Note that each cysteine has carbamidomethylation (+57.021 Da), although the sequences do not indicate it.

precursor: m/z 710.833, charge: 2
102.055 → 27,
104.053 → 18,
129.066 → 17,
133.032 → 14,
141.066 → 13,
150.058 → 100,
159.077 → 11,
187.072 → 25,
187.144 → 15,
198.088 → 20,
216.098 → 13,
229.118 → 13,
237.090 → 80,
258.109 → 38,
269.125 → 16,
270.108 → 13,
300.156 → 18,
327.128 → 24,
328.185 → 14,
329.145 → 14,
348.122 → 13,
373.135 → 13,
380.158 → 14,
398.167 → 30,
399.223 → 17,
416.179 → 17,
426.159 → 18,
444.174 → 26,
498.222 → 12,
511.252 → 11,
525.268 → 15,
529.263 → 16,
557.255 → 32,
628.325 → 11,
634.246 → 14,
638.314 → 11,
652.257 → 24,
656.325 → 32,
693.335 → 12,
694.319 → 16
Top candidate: AGEADLVIAGGTESM, probability 99%
PTMs: none | Molecular formula: C58H97N15O24S | Backbone bonds with an ion: 9 of 14 | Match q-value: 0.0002 | Measured neutral mass: 1419.651 Da | Specificity: one end was not made by the enzyme
Identified fragments:
102.055 → 27 = imm(E),
104.053 → 18 = imm(M),
129.066 → 17 = b(2),
133.032 → 14 = unassigned,
141.066 → 13 = GT-H2O internal,
150.058 → 100 = y(1),
159.077 → 11 = GT internal,
187.072 → 25 = GE internal,
187.144 → 15 = unassigned,
198.088 → 20 = GGT-H2O internal,
216.098 → 13 = GGT internal,
229.118 → 13 = DL internal,
237.090 → 80 = y(2),
258.109 → 38 = b(3),
269.125 → 16 = unassigned,
270.108 → 13 = unassigned,
300.156 → 18 = ADL internal,
327.128 → 24 = unassigned,
328.185 → 14 = DLV internal,
329.145 → 14 = b(4),
348.122 → 13 = y(3)-H2O,
373.135 → 13 = GEAD internal,
380.158 → 14 = unassigned,
398.167 → 30 = unassigned,
399.223 → 17 = ADLV internal,
416.179 → 17 = a(5),
426.159 → 18 = b(5)-H2O,
444.174 → 26 = b(5),
498.222 → 12 = unassigned,
511.252 → 11 = unassigned,
525.268 → 15 = unassigned,
529.263 → 16 = a(6),
557.255 → 32 = b(6),
628.325 → 11 = unassigned,
634.246 → 14 = y(7)-H2O,
638.314 → 11 = b(7)-H2O,
652.257 → 24 = y(7),
656.325 → 32 = b(7),
693.335 → 12 = unassigned,
694.319 → 16 = unassigned

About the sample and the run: Cleaved with trypsin. Peptides were fragmented with HCD and the spectra were recorded on Q Exactive HF.